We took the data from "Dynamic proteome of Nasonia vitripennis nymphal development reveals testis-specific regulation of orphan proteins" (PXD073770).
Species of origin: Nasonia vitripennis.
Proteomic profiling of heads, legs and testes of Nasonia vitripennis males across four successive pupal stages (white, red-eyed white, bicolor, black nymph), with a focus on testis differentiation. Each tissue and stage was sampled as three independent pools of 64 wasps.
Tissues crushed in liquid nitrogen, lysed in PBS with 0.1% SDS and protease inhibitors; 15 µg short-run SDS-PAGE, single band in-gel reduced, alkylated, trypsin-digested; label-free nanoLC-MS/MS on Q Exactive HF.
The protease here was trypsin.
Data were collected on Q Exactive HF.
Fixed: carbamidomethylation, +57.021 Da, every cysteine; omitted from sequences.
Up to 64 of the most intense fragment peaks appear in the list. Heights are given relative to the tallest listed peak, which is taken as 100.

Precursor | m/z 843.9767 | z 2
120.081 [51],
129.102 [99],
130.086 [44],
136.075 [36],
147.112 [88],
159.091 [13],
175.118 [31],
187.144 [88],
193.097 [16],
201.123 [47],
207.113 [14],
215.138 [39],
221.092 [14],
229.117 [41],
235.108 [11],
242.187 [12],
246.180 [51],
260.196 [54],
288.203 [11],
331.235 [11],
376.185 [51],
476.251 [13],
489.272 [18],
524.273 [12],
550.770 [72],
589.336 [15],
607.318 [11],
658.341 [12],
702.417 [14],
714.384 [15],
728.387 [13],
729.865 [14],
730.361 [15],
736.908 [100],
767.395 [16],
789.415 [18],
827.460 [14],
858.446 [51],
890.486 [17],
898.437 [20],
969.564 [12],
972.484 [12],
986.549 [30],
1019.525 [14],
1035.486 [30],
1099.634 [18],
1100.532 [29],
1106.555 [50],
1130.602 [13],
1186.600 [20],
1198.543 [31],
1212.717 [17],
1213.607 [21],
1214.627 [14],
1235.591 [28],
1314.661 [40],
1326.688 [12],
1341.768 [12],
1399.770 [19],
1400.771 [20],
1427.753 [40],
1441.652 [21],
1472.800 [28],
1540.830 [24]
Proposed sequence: TLPYSRPEIEQIIK (confident)
Mods: none
Calculated mass: 1685.9352 Da
Mass error: +2.1 ppm
Matched intensity: 41%
Backbone bonds with an ion: 6 of 13
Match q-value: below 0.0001
From protein: RuvB-like helicase (A0A7M7QZV2)
Taxon: Nasonia vitripennis
Precursor neutral mass: 1685.939 Da
Identified fragments:
147.112  y1
260.196  y2
969.564  y8
1472.800  y12
736.908  y12^2
215.138  b2
1186.600  b10
1314.661  b11
1427.753  b12
714.384  b12^2
1540.830  b13
129.102  y1-H2O
130.086  y1-NH3
242.187  y2-H2O
728.387  y12-NH3^2
187.144  a2
136.075  imm Y
Apparently also in the isolation window: DIFIYHMKDYDVK, charge 2, m/z 843.92; its peaks: b2 229.117, y2 246.180, b3 376.185, b4 489.272, y4 524.273, y6 767.395, y8 1035.486